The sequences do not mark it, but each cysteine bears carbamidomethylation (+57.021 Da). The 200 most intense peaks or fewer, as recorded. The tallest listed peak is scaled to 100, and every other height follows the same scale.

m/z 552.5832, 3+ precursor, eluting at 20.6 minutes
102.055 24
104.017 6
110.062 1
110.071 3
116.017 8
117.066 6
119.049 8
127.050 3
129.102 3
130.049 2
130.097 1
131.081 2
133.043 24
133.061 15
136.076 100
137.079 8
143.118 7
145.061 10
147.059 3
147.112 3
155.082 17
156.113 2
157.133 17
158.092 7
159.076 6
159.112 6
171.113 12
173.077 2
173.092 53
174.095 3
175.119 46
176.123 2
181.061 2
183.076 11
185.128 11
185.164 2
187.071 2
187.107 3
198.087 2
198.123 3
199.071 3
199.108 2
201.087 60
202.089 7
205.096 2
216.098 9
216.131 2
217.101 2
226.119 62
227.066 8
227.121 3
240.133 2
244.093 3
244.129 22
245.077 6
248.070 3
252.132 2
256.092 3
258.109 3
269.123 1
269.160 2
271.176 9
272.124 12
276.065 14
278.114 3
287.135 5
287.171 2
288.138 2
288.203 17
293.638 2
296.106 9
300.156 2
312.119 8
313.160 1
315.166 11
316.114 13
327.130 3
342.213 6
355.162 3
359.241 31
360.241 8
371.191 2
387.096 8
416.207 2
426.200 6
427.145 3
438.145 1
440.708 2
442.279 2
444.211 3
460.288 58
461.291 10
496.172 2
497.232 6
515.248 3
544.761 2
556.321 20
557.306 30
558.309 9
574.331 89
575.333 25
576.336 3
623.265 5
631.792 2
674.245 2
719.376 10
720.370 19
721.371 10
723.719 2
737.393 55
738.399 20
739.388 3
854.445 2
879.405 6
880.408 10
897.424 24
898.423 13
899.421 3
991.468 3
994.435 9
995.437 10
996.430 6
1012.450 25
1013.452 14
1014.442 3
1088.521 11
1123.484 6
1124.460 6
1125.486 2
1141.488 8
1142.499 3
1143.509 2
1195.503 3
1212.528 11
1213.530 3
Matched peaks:
m/z 175.119: y1 +R
m/z 288.203: y2 +L
m/z 359.241: y3 +A
m/z 460.288: y4 +T
m/z 574.331: y5 +N
m/z 737.393: y6 +Y
m/z 897.424: y7 +C
m/z 1012.450: y8 +D
m/z 1141.488: y9 +E
m/z 1212.528: y10 +A
m/z 145.061: b2 +GS
m/z 244.129: b3 +V
m/z 315.166: b4 +A
m/z 444.211: b5 +E
m/z 515.248: b6 +A
m/z 158.092: y1-NH3
m/z 271.176: y2-NH3
m/z 342.213: y3-NH3
m/z 442.279: y4-H2O
m/z 556.321: y5-H2O
m/z 557.306: y5-NH3
m/z 720.370: y6-NH3
m/z 440.708: y7-NH3++
m/z 994.435: y8-H2O
m/z 1123.484: y9-H2O
m/z 1124.460: y9-NH3
m/z 1195.503: y10-NH3
m/z 127.050: b2-H2O
m/z 226.119: b3-H2O
m/z 426.200: b5-H2O
m/z 497.232: b6-H2O
m/z 117.066: a2
m/z 216.131: a3
m/z 287.171: a4
m/z 143.118: int. VA-CO
m/z 155.082: int. TA-H2O
m/z 157.133: int. AL-CO
m/z 159.112: int. SV-CO
m/z 171.113: int. VA
m/z 173.092: int. TA
m/z 183.076: int. AE-H2O
m/z 185.128: int. AL
m/z 187.107: int. SV
m/z 198.087: int. NT-H2O
m/z 201.087: int. AE
m/z 216.098: int. NT
m/z 227.066: int. ED-H2O
m/z 245.077: int. ED
m/z 248.070: int. DC-CO
m/z 269.123: int. NTA-H2O
m/z 272.124: int. AEA
m/z 276.065: int. DC
m/z 278.114: int. YN
m/z 287.135: int. NTA
m/z 300.156: int. VAE
m/z 316.114: int. AED
m/z 371.191: int. VAEA
m/z 438.145: int. CYN
m/z 102.055: imm. E
m/z 133.043: imm. C(cam)
m/z 136.076: imm. Y
m/z 137.079: imm. Y isotope
m/z 174.095: int. TA isotope
m/z 176.123: y1 isotope
m/z 202.089: int. AE isotope
m/z 217.101: int. NT isotope
m/z 227.121: b3-H2O isotope
m/z 288.138: int. NTA isotope
m/z 360.241: y3 isotope
m/z 461.291: y4 isotope
m/z 558.309: y5-NH3 isotope
m/z 575.333: y5 isotope
m/z 576.336: y5 2nd isotope
m/z 721.371: y6-NH3 isotope
m/z 738.399: y6 isotope
m/z 898.423: y7 isotope
m/z 899.421: y7 2nd isotope
m/z 995.437: y8-H2O isotope
m/z 1013.452: y8 isotope
m/z 1142.499: y9 isotope
m/z 1143.509: y9 2nd isotope
m/z 1213.530: y10 isotope
Best candidate: GSVAEAEDCYNTALR, probability 0.99
Modifications: only the fixed ones | Chemical formula: C67H106N20O27S | Calculated mass: 1654.7257 Da | Precursor mass error: +1.2 ppm | Backbone bonds with an ion: 13 of 14 | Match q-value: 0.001

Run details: Digestion enzyme: trypsin. These spectra were measured on Q Exactive.